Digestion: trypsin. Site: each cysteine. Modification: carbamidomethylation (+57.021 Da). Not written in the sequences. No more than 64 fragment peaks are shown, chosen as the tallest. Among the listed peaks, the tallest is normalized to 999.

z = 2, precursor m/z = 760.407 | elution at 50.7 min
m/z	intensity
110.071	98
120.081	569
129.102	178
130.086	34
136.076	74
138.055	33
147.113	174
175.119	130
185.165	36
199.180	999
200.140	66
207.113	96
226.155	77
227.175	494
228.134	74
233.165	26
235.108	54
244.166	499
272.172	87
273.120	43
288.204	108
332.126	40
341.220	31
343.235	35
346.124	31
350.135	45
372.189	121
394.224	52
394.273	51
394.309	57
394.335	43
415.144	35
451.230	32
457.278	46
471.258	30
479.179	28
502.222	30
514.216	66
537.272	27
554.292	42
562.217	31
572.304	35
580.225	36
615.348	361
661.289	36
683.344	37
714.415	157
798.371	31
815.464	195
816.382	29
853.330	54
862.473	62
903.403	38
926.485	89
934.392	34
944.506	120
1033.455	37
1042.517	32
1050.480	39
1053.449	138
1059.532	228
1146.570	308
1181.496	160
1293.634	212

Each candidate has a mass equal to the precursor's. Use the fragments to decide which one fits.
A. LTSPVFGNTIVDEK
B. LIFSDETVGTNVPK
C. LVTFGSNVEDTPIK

Answer: B, LIFSDETVGTNVPK.

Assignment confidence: 99%
Peak annotations:
120.081	Imm-F
129.102	y1-18
130.086	y1-17
147.113	y1
199.180	a2
207.113	int FS-28
226.155	y2-18
227.175	b2
235.108	int FS
244.166	y2
273.120	int GTN
332.126	int FSD-18
343.235	y3
346.124	int DET
350.135	int FSD
372.189	int VGTN
457.278	y4
479.179	int FSDE
615.348	y6
714.415	y7
815.464	y8
944.506	y9
1059.532	y10
1146.570	y11
1293.634	y12